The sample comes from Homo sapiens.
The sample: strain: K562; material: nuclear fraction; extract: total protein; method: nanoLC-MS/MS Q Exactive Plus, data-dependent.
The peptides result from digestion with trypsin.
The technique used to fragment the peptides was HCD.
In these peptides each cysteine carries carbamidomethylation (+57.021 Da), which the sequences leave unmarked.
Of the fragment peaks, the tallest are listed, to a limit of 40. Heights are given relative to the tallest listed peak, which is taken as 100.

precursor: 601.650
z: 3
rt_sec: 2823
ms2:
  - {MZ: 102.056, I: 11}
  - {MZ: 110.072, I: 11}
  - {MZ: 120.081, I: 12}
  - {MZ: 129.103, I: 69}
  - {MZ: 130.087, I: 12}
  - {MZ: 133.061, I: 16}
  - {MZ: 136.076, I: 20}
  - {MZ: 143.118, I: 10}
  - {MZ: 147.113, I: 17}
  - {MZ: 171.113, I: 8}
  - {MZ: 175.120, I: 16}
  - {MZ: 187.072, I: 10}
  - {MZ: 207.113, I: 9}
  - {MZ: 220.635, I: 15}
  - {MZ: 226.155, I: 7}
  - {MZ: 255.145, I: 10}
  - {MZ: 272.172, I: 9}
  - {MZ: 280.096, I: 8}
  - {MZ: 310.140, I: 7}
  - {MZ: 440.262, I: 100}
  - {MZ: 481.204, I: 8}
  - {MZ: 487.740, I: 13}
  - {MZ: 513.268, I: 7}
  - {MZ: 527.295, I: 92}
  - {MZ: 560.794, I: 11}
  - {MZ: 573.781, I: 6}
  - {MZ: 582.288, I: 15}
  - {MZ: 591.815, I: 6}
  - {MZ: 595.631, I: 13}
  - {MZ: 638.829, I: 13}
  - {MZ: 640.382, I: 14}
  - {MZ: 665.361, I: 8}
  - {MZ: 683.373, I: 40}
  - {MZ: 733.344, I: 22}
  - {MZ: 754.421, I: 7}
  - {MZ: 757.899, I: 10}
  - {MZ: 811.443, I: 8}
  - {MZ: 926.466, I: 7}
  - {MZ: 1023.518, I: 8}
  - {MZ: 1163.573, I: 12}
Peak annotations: 440.262 [y4]; 527.295 [y5]; 683.373 [b7]; 175.120 [y1]; 220.635 [y4 2+]; 582.288 [b12 2+]; 640.382 [y6]; 638.829 [b13 2+]; 1163.573 [b12]; 560.794 [y11 2+]; 102.056 [immonium E]; 143.118 [a2]; 255.145 [y2-NH3]; 272.172 [y2]; 481.204 [internal PPN(deam)GN]; 665.361 [b7-H2O]; 811.443 [y8]; 171.113 [b2]; 1023.518 [y10]; 926.466 [y9]; 226.155 [internal PK]; 754.421 [y7]; 310.140 [internal PPN(deam)]; 573.781 [b12-NH3 2+]
First choice: LGGPKETPPN(deam)GNLSPAPR (prob. 99%)
PTMs: deamidation on N10 | Chemical formula: C78H127N23O26 | Calculated monoisotopic mass: 1801.9323 Da | Matched intensity: 63% | Bond coverage: 11 of 17 | Residues the ladder does not order: L1-G2, G3-T7, P15-A16